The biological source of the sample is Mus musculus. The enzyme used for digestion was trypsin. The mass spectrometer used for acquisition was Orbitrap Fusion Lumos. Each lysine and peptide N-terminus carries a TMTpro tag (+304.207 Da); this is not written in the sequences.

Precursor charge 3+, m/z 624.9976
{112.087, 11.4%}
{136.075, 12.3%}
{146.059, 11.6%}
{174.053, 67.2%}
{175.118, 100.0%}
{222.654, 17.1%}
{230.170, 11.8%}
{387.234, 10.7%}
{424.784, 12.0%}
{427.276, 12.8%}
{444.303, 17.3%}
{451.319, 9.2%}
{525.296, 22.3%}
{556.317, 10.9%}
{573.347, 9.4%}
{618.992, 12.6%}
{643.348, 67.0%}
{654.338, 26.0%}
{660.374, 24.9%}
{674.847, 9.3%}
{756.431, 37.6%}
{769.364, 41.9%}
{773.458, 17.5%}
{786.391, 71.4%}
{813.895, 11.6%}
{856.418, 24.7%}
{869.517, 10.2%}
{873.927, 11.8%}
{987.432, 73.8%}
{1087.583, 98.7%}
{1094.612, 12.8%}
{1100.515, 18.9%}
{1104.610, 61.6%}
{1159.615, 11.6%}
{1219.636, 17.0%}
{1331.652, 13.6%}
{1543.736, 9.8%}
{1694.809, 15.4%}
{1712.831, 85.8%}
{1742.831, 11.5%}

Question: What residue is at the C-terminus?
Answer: That is arginine (R).

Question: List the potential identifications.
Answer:
1. GYEDW[Dioxidation]LLSEIRR (prob. 90%)

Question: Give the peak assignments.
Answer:
175.118 → y1
1087.583 → y8-NH3
987.432 → b5
643.348 → y5-NH3
1104.610 → y8
769.364 → b4
756.431 → y6-NH3
654.338 → b3
660.374 → y5
525.296 → b2
1100.515 → b6
773.458 → y6
444.303 → y3
222.654 → y3 2+
1219.636 → y9
1331.652 → y10-NH3
427.276 → y3-NH3
618.992 → prec-H2O 3+
136.075 → imm(Y)
112.087 → imm(R-NH3)
556.317 → y4-NH3
387.234 → y6 2+
869.517 → y7-NH3
573.347 → y4
674.847 → y10 2+